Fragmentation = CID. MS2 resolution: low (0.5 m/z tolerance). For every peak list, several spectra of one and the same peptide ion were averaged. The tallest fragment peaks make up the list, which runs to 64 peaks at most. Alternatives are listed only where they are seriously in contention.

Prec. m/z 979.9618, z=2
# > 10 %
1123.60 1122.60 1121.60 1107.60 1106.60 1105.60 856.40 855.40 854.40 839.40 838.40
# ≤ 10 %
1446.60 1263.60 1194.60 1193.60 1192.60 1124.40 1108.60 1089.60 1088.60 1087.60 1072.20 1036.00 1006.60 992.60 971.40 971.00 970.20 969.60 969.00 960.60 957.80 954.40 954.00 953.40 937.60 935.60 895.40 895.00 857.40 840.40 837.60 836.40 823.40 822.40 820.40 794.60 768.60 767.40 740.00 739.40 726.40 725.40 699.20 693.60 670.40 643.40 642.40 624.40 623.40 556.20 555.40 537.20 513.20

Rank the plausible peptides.
VALPADEAAPAVPDEPMEH
P(correct): 99%

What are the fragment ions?
513.20,y4
642.40,y5
643.40,y5 isotope
767.40,b8
820.40,b9-18
836.40,y7-18
838.40,b9 or y16^2
854.40,y7
855.40,y7 isotope
895.00,y17^2
935.60,b10
953.40,y8
971.00,prec-18^2
1006.60,b11
1087.60,b12-18
1088.60,b12-18 isotope
1105.60,b12
1106.60,b12 isotope
1121.60,y10
1122.60,y10 isotope
1192.60,y11
1193.60,y11 isotope
1263.60,y12

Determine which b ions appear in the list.
b8, b10, b11 and b12.

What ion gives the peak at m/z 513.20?
m/z 513.20 corresponds to y4, i.e. the last 4 residues (PMEH), charge 1+.

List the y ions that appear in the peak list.
y4, y5, y7, y8, y10, y11, y12 and y17.